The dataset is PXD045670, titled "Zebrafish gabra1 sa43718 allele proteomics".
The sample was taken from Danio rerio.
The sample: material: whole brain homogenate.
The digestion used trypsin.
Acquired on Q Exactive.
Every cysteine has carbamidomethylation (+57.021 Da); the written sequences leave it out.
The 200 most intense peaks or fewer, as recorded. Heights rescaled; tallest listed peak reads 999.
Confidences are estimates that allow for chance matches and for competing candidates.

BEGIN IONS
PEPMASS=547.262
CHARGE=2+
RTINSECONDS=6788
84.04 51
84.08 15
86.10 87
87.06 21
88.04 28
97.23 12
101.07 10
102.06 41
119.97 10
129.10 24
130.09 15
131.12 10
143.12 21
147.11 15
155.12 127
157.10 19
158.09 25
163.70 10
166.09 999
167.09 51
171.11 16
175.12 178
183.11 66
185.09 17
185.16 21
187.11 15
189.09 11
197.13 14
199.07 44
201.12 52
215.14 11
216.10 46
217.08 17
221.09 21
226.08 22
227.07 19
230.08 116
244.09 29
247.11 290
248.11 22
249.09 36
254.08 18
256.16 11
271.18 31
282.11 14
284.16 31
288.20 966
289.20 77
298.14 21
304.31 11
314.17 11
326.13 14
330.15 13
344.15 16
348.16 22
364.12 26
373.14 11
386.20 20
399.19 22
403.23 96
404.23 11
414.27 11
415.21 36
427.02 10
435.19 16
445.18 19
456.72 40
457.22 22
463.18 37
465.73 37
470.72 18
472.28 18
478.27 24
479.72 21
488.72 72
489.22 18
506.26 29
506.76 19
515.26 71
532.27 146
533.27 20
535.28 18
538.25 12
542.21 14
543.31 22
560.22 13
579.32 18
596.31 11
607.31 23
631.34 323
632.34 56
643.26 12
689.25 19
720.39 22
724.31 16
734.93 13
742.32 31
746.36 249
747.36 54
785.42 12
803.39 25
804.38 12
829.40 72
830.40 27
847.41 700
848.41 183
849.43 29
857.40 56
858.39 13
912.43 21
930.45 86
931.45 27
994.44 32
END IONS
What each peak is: 175.12 -> y1; 288.20 -> y2; 403.23 -> y3; 532.27 -> y4; 631.34 -> y5; 746.36 -> y6; 847.41 -> y7; 247.11 -> b2; 348.16 -> b3; 463.18 -> b4; 158.09 -> y1-NH3; 271.18 -> y2-NH3; 386.20 -> y3-NH3; 829.40 -> y7-H2O; 415.21 -> y7-H2O 2+; 930.45 -> y8-CH4SO; 488.72 -> y8-H2O 2+; 183.11 -> b2-CH4SO; 284.16 -> b3-CH4SO; 330.15 -> b3-H2O; 399.19 -> b4-CH4SO; 742.32 -> b7-CH4SO; 515.26 -> parent-CH4SO 2+; 538.25 -> parent-H2O 2+; 189.09 -> internal-TD-CO; 199.07 -> internal-TD-H2O; 217.08 -> internal-TD; 221.09 -> internal-M(+15.99)T-CO; 249.09 -> internal-M(+15.99)T; 326.13 -> internal-DVE-H2O; 344.15 -> internal-DVE; 364.12 -> internal-M(+15.99)TD; 84.04 -> imm. E-H2O; 86.10 -> imm. L/I; 88.04 -> imm. D; 102.06 -> imm. E; 248.11 -> b2 13C; 289.20 -> y2 13C; 404.23 -> y3 13C; 489.22 -> y8-H2O 2+ 13C; 533.27 -> y4 13C; 632.34 -> y5 13C; 747.36 -> y6 13C; 830.40 -> y7-H2O 13C; 848.41 -> y7 13C; 849.43 -> y7 13C2; 931.45 -> y8-CH4SO 13C
Peptide: VM(+15.99)TDVEDLR
Match confidence: high, 99%
PTMs: oxidation on M2 | Chemical formula: C44H76N12O18S | Monoisotopic mass: 1092.5121 Da | Backbone bonds with an ion: 7 of 8 | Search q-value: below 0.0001 | Organism: Danio rerio | Observed mass: 1092.509 Da | Residues the ladder does not order: V1-M2